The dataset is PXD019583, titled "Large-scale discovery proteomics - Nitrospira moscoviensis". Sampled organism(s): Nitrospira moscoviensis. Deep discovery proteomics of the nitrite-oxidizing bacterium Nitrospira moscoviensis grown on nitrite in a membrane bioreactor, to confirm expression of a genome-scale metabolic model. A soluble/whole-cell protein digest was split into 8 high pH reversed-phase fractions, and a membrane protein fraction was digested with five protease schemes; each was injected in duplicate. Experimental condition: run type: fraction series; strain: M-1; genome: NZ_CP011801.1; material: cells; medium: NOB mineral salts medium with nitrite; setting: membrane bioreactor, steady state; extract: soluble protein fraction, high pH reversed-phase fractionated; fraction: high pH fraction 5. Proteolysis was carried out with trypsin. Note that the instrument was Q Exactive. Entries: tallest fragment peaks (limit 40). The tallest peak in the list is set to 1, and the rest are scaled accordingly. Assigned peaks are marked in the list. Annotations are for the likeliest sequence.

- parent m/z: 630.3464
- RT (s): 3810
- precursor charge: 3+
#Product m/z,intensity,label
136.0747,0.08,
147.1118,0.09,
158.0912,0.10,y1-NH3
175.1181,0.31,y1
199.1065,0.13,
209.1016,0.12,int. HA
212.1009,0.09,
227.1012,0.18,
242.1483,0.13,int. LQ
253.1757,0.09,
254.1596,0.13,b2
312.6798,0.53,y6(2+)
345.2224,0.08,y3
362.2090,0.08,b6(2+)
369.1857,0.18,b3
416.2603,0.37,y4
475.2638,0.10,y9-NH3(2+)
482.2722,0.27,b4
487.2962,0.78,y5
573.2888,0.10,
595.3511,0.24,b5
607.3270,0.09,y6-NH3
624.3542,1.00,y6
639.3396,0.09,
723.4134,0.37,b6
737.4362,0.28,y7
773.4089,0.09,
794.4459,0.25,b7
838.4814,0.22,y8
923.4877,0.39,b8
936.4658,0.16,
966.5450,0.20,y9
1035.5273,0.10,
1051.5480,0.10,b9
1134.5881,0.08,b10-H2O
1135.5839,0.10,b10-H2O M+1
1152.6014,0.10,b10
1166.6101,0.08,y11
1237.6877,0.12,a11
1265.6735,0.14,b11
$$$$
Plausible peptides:
* RPDLLQAEQTLHAAVAR (prob. 0.99)
Mods: none; Monoisotopic mass: 1888.0279 Da; Share of listed intensity explained: 85%; Backbone bonds with an ion: 14 of 16; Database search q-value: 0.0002; Protein: RND efflux system, outer membrane factor lipoprotein (ttgC, A0A0K2G6B8); Species: Nitrospira moscoviensis; Order not shown by the fragments: R1-P2, V15-A16